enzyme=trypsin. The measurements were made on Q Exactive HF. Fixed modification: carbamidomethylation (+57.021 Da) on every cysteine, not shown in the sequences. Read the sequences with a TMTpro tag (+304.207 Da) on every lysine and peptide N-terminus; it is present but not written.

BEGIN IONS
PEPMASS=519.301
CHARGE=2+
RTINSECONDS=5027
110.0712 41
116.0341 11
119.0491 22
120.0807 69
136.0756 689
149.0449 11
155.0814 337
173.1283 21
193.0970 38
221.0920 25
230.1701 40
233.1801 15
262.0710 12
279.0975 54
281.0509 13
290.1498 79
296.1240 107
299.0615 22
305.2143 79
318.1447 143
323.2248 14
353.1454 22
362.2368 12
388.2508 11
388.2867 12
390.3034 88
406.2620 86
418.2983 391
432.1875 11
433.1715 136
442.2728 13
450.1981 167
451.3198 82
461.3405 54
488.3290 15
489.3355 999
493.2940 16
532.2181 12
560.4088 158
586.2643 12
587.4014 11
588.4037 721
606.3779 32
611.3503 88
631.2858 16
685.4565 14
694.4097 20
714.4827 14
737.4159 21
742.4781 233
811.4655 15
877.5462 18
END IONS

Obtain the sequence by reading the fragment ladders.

With m/z 519.301 and charge 2+, the precursor has a neutral mass of 1036.587 Da.

y series from the C-terminal end, starting value H2O + H+ (19.018):
y2 296.1240: +277.1062 = a gap that may be N + Y (this step gives no order)
y3 353.1454: +57.0214 = G
y4 450.1981: +97.0527 = P
Delta mass, final y ion to intact peptide (MH+): 587.40 = a gap of unknown composition

b series (read from the N-terminus; start 1.007, a proton):
b1 418.2983: +417.2910 = L/I with the terminal +304.21
b2 489.3355: +71.0372 = A
b3 588.4037: +99.0682 = V
b4 685.4565: +97.0528 = P
b5 742.4781: +57.0216 = G
Last b ion to whole peptide (MH+, less water): 277.11 = a gap that may be N + Y (this step gives no order)

These singly charged ions give only part of the sequence: LAVPG(277.1062 Da). I and L are not distinguished.

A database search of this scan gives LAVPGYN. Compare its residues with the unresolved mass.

- YN: calculated 277.106, observed 277.1062
Calculated mass 1036.588 Da; observed 1036.587 Da.

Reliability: firm
Explained peaks: y2 (296.1240) | y3 (353.1454) | y4 (450.1981) | b1 (418.2983) | b2 (489.3355) | b3 (588.4037) | b4 (685.4565) | b5 (742.4781) | y1-NH3 (116.0341) | y2-NH3 (279.0975) | y4-H2O (432.1875) | y4-NH3 (433.1715) | a1 (390.3034) | a2 (461.3405) | a3 (560.4088) | a5 (714.4827) | PG internal (155.0814) | GY-CO internal (193.0970) | GY internal (221.0920) | PGY internal (318.1447) | immonium Y (136.0756) | cleaved tag (305.2143)